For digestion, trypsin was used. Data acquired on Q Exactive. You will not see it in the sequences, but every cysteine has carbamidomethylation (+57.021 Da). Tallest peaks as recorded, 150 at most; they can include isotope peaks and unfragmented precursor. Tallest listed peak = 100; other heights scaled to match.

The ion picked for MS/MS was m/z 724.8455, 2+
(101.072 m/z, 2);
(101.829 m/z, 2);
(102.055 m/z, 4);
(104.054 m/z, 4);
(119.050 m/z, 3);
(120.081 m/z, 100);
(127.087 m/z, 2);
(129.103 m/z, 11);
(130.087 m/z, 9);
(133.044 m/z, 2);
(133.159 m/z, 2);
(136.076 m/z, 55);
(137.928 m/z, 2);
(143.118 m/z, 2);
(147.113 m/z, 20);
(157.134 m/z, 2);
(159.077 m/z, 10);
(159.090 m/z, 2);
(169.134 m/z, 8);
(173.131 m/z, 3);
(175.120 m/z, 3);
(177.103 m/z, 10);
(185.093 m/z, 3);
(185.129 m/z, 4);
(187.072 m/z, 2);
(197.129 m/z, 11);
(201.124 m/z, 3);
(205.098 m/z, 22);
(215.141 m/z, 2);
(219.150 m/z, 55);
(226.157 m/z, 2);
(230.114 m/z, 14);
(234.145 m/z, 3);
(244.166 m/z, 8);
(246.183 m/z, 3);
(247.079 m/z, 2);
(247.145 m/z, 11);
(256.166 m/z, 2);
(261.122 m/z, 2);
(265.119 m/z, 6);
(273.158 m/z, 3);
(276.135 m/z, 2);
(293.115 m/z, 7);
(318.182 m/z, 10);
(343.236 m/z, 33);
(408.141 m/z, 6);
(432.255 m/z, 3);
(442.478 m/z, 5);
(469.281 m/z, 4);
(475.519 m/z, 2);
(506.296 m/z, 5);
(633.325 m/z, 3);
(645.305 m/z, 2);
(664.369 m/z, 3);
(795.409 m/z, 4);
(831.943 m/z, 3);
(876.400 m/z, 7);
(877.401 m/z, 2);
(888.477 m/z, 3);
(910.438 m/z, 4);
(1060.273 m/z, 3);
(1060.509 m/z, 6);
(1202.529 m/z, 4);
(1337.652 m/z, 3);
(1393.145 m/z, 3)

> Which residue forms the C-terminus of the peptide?
K = lysine.

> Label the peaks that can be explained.
* 147.113 = y1
* 246.183 = y2
* 343.236 = y3
* 506.296 = y4
* 664.369 = y6
* 795.409 = y7
* 910.438 = y8
* 247.145 = b2
* 129.103 = y1-H2O
* 130.087 = y1-NH3
* 219.150 = a2
* 159.077 = GT internal
* 169.134 = PV-CO internal
* 197.129 = PV internal
* 261.122 = YP internal
* 265.119 = TY internal
* 293.115 = YE internal
* 408.141 = YED internal
* 102.055 = immonium E
* 104.054 = immonium M
* 120.081 = immonium F
* 136.076 = immonium Y

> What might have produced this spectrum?
FVYEDMGTYPVK
Assignment confidence: 99%